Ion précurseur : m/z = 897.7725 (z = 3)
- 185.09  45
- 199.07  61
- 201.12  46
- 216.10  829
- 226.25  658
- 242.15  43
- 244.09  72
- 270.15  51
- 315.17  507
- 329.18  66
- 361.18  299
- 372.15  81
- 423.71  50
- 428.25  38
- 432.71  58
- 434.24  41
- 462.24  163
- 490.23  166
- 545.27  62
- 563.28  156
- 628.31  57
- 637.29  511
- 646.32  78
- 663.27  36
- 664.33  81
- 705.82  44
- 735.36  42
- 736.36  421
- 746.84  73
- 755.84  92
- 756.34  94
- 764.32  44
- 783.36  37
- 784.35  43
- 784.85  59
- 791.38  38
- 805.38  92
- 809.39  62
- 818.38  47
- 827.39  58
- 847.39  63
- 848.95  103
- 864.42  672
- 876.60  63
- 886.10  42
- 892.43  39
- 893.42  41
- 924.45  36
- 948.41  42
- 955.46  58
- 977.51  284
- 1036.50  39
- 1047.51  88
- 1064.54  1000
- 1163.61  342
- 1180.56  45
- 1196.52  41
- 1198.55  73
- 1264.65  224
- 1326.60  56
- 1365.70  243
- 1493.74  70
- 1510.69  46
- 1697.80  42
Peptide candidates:
1. SQVFTTYQDQQTTVSIQVFEGER, almost certain
Calculated monoisotopic mass: 2690.2824 Da | Explained intensity: 77% | Bond coverage: 18 of 22 | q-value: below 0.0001 | Observed mass: 2690.296 Da | Order taken from the database: S1-Q2, D9-Q10, G21-R23
Matched peaks: [(199.07, "b2-NH3"), (201.12, "int. TV"), (216.10, "b2"), (242.15, "int. IQ"), (244.09, "int. QD"), (315.17, "b3"), (329.18, "int. SIQ"), (361.18, "y3"), (372.15, "int. QDQ"), (423.71, "y7-H2O^2"), (428.25, "int. VSIQ"), (432.71, "y7^2"), (434.24, "a4"), (462.24, "b4"), (490.23, "y4"), (545.27, "b5-H2O"), (563.28, "b5"), (637.29, "y5"), (646.32, "b6-H2O"), (664.33, "b6"), (736.36, "y6"), (809.39, "b7-H2O"), (827.39, "b7"), (847.39, "y7-NH3"), (864.42, "y7"), (955.46, "b8"), (977.51, "y8"), (1047.51, "y9-NH3"), (1064.54, "y9"), (1163.61, "y10"), (1180.56, "y20-NH3^2"), (1198.55, "b10"), (1264.65, "y11"), (1326.60, "b11"), (1365.70, "y12"), (1510.69, "b13-H2O")]

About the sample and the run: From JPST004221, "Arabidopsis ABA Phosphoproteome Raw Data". Sample organism: Arabidopsis thaliana. Experimental condition: strain: Col-0; genotype: wild type; material: root; treatment: abscisic acid (ABA); dose: 50 µM; time: 0 min; extract: phosphopeptide enrichment (HAMMOC). The digest was prepared with trypsin. These are HCD spectra acquired on Q Exactive.